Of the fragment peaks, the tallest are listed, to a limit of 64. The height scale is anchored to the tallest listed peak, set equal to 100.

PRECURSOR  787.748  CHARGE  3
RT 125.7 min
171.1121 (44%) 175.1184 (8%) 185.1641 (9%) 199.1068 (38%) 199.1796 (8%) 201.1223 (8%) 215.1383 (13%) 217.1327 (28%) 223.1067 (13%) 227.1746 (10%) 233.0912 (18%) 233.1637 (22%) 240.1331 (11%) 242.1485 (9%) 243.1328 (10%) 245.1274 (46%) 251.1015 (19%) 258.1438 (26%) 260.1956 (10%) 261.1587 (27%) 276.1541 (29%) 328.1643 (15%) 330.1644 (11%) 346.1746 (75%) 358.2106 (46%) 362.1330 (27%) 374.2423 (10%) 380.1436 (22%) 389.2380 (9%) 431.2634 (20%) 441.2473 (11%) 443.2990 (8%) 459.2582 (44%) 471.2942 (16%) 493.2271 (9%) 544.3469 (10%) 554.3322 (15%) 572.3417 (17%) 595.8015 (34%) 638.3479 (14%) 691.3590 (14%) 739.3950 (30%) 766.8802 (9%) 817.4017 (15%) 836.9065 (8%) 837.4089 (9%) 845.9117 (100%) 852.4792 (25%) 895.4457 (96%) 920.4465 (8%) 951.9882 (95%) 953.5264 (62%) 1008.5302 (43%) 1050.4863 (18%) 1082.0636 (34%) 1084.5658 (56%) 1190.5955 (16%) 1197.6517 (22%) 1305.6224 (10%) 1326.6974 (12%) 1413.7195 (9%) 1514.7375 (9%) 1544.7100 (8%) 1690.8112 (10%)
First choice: TPFLLVGTQVDLRDDSNTLEK 0.99
Chemical formula: C103H169N27O36
Share of listed intensity explained: 71%
Bonds covered: 12 of 20
Source protein: Cell division control protein 42 homolog (LOC115578553, A0A671TFR7)
Location: 108-128
Taxon: Sparus aurata
Order taken from the database: T1-P2, Q9-V10, L12-D15, S16-T18, E20-K21
Identified fragments:
276.1541,y2 +EK
389.2380,y3 +L
691.3590,y6 +SNT
1190.5955,y10
595.8015,y10++
1305.6224,y11 +D
766.8802,y13++ +QV
817.4017,y14++ +T
1690.8112,y15 +G
845.9117,y15++
895.4457,y16++ +V
951.9882,y17++ +L
1008.5302,y18++ +L
1082.0636,y19++ +F
199.1068,b2 +TP
346.1746,b3 +F
459.2582,b4 +L
572.3417,b5 +L
258.1438,y2-H2O
1514.7375,y13-H2O
836.9065,y15-H2O++
328.1643,b3-H2O
441.2473,b4-H2O
554.3322,b5-H2O
171.1121,a2
431.2634,a4
544.3469,a5
199.1796,LL-CO internal
215.1383,TL internal
217.1327,PF-CO internal
227.1746,LL internal
233.1637,FL-CO internal
243.1328,LE internal
245.1274,PF internal
261.1587,FL internal
358.2106,PFL internal
374.2423,FLL internal
471.2942,PFLL internal
837.4089,y15-H2O++ iso1

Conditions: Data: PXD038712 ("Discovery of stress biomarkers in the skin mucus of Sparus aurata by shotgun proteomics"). Taxon: Sparus aurata. Recorded for this sample: material: skin mucus; treatment: hypoxia. For digestion, trypsin was used. Instrument of acquisition: Q Exactive.